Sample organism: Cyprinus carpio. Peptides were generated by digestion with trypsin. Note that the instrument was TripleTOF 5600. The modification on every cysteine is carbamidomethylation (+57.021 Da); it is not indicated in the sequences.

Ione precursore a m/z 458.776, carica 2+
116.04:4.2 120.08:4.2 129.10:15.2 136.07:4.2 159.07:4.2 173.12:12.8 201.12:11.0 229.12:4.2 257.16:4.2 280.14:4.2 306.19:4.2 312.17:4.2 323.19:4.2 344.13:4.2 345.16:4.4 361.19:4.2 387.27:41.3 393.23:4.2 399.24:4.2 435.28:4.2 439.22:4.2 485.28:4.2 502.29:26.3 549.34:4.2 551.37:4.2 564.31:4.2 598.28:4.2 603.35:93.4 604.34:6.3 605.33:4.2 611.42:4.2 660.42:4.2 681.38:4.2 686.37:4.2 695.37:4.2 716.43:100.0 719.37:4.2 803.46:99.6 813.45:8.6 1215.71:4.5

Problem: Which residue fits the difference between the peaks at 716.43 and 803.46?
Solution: Gap 87.03: serine (S), residue mass 87.03.

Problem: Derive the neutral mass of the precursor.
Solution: Neutral mass = 2 × (m/z − 1.00728) = 915.537 Da.

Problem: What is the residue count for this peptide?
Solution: 8 residues.

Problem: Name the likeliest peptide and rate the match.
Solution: LSITDLVR (99%)

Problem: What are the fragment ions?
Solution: 173.12 -> a2, 201.12 -> b2, 257.16 -> y2-NH3, 387.27 -> y3, 393.23 -> y7-H2O++, 485.28 -> y4-NH3, 502.29 -> y4, 603.35 -> y5, 716.43 -> y6, 803.46 -> y7

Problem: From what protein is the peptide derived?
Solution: E1 ubiquitin-activating enzyme (LOC109052264, A0A9Q9WFL5), residues 977 to 984 (not unique: other genes encoding it, 3).

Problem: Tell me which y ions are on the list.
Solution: y3, y4, y5, y6 and y7.

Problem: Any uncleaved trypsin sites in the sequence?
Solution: No missed cleavages.